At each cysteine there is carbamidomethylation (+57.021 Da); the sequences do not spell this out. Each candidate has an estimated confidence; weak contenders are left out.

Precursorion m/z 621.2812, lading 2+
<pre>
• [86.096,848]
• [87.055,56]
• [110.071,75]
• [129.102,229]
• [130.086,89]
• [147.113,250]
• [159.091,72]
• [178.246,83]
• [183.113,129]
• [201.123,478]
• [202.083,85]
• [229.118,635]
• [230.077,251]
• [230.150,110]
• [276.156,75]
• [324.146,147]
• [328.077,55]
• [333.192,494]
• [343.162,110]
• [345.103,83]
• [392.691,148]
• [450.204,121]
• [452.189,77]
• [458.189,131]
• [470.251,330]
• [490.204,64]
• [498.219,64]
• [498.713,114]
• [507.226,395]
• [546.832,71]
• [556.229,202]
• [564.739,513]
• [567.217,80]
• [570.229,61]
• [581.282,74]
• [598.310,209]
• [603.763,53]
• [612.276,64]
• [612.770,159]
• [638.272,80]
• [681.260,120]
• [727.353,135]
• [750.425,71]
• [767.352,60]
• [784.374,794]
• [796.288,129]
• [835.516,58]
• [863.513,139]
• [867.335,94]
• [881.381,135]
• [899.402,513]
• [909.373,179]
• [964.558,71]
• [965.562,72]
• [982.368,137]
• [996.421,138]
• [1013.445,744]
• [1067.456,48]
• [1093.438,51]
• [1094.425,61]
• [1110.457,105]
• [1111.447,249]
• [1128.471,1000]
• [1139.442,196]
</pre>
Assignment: IDNDGEQHWK
Posterior probability: 0.99
Lower-ranked matches: n/a
Molecular formula: C53H76N16O19
Backbone bonds with an ion: 9 of 9
Order taken from the database: none
Ions assigned:
| m/z | ion |
|---|---|
| 86.096 | Imm-L/I |
| 87.055 | Imm-N |
| 110.071 | Imm-H |
| 129.102 | y(1)-H2O |
| 130.086 | y(1)-NH3 |
| 147.113 | y(1) |
| 159.091 | Imm-W |
| 201.123 | a(2) |
| 202.083 | int DN-CO |
| 229.118 | b(2) |
| 230.077 | int DN |
| 324.146 | int HW |
| 333.192 | y(2) |
| 343.162 | b(3) |
| 345.103 | int DND |
| 392.691 | y(6)++ |
| 450.204 | y(7)++ |
| 452.189 | int GEQH |
| 458.189 | b(4) |
| 470.251 | y(3) |
| 498.219 | y(8)-H2O++ |
| 498.713 | y(8)-NH3++ |
| 507.226 | y(8)++ |
| 556.229 | y(9)-NH3++ |
| 564.739 | y(9)++ |
| 581.282 | y(4)-NH3 |
| 598.310 | y(4) |
| 612.276 | p-H2O++ |
| 612.770 | p-NH3++ |
| 727.353 | y(5) |
| 767.352 | y(6)-NH3 |
| 784.374 | y(6) |
| 881.381 | a(8) |
| 899.402 | y(7) |
| 909.373 | b(8) |
| 996.421 | y(8)-NH3 |
| 1013.445 | y(8) |
| 1110.457 | y(9)-H2O |
| 1111.447 | y(9)-NH3 |
| 1128.471 | y(9) |

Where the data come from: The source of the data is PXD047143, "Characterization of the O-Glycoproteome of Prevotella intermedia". organism=Prevotella intermedia ATCC 25611 = DSM 20706. Recorded for this sample: strain: ATCC 25611. Digested with trypsin. Analysis was carried out on Orbitrap Fusion Lumos.